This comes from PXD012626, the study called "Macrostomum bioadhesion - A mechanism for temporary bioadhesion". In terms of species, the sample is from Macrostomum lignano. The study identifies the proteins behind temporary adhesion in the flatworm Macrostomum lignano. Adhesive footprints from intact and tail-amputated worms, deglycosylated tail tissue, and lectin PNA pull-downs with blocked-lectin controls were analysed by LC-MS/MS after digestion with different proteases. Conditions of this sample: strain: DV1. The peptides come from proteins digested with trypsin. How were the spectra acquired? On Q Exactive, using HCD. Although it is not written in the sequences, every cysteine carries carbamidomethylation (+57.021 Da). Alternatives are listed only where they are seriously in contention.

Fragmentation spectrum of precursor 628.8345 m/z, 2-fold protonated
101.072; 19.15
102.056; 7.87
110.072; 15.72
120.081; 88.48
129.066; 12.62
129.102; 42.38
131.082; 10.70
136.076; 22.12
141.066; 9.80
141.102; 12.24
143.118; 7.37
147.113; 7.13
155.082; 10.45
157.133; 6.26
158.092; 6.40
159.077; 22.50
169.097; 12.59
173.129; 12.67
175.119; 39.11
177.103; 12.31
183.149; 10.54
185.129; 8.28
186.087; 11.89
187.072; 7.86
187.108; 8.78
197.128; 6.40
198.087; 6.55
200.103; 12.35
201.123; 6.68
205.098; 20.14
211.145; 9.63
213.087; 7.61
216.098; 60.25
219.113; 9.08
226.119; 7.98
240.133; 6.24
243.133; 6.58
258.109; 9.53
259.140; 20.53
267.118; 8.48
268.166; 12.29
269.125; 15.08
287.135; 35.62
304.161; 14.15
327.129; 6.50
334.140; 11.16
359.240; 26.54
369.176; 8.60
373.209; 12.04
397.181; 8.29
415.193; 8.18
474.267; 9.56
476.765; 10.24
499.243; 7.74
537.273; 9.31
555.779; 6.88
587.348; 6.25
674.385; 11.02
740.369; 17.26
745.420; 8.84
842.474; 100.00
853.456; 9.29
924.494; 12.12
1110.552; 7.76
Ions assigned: 101.072 is imm Q | 129.066 is internal GA | 131.082 is a2 | 141.066 is b2-H2O | 141.102 is internal PA-CO | 157.133 is internal AL-CO | 158.092 is y1-NH3 | 159.077 is b2 | 169.097 is internal PA | 173.129 is internal SL-CO | 175.119 is y1 | 185.129 is internal AL | 186.087 is internal GGA | 187.072 is internal DA | 198.087 is b3-H2O | 200.103 is internal AQ | 201.123 is internal SL | 216.098 is b3 | 226.119 is internal QP | 259.140 is a4 | 269.125 is b4-H2O | 287.135 is b4 | 359.240 is y3 | 397.181 is b5-H2O | 415.193 is b5 | 474.267 is y4 | 476.765 is y9-H2O²⁺ | 587.348 is y5 | 674.385 is y6 | 745.420 is y7 | 842.474 is y8
Candidate: TGGAQPASLDALR
Conf.: 0.99
PTMs: none
Molecular formula: C52H89N17O19
Error: +1.9 ppm
Explained intensity: 55%
Order not fixed by the main ion series: T1-G2, A11-L12